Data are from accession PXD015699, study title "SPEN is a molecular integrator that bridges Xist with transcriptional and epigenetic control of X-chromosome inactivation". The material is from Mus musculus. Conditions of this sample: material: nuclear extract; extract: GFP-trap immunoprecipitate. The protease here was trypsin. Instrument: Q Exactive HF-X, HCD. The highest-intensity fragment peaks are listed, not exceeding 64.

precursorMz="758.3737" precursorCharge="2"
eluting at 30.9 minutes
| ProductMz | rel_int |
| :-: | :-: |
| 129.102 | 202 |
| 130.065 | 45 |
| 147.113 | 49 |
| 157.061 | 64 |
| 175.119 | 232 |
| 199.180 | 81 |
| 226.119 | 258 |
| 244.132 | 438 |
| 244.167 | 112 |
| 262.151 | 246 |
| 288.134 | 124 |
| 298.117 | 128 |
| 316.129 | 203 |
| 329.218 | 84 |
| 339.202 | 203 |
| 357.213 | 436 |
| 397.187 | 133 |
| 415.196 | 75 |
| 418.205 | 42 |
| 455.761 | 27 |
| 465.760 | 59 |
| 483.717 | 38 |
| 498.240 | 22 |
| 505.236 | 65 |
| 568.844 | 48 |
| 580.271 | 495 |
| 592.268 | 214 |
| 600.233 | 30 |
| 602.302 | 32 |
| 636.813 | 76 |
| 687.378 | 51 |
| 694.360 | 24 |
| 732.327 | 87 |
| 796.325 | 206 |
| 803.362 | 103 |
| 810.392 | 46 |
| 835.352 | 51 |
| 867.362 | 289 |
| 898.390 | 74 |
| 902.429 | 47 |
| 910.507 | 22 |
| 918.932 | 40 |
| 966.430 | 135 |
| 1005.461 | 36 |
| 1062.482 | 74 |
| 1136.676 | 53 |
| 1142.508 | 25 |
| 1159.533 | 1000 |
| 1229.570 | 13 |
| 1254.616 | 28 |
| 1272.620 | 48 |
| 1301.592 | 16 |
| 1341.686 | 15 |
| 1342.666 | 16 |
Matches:
#1 DKIPGGLQDSQDSR	firm
Elemental formula: C61H102N20O25; Theoretical neutral mass: 1514.7325 Da; Precursor error: +0.2 ppm; Protein: YLP motif-containing protein 1 (Ylpm1, D3YWX2); Species: Mus musculus; Stretches of unproven order: D1-K2, G6-L7, Q8-D9, Q11-D12
Fragment annotation:
y11 1159.533
y11^2 580.271
b2 244.132
b3 357.213
b2-H2O 226.119
y2 262.151
y1 175.119
y5 592.268
b3-H2O 339.202
a3 329.218
y12^2 636.813
y10 1062.482
y4 505.236
y7 835.352
y12 1272.620
y9 1005.461
y11-NH3 1142.508